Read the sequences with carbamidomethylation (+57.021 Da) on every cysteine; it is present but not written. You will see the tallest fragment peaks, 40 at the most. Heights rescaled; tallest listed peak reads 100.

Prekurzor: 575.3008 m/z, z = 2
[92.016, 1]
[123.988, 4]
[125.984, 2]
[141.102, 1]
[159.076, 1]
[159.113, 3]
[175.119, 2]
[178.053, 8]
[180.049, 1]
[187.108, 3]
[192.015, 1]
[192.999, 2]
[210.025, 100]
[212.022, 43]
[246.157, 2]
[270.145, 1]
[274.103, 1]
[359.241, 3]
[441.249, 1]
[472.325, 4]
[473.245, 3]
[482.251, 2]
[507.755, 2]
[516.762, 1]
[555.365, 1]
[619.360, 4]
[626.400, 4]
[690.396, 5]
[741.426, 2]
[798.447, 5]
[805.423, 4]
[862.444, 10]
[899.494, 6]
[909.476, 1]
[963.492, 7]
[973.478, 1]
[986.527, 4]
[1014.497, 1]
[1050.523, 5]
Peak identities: 175.119 -> y1, 246.157 -> y2, 359.241 -> y3, 472.325 -> y4, 619.360 -> y5, 690.396 -> y6, 805.423 -> y7, 862.444 -> y8, 963.492 -> y9, 482.251 -> y9++, 1050.523 -> y10, 187.108 -> b2, 555.365 -> y5-CH4SO, 626.400 -> y6-CH4SO, 741.426 -> y7-CH4SO, 798.447 -> y8-CH4SO, 899.494 -> y9-CH4SO, 473.245 -> y9-H2O++, 986.527 -> y10-CH4SO, 516.762 -> y10-H2O++, 270.145 -> b3-H2O, 159.113 -> a2, 274.103 -> int(TGD)
Match: VSTGDAM(ox)ILAR
Match probability: 0.99
Molecular formula: C47H84N14O17S
Theoretical neutral mass: 1148.5860 Da
Cleavages seen: 10 of 10
Organism: Toxoplasma gondii
Stretches of unproven order: none

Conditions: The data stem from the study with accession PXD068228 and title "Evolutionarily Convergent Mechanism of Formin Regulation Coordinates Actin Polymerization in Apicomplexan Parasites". Source organism: Toxoplasma gondii ME49. Digest: trypsin. Acquisition instrument: Orbitrap Eclipse.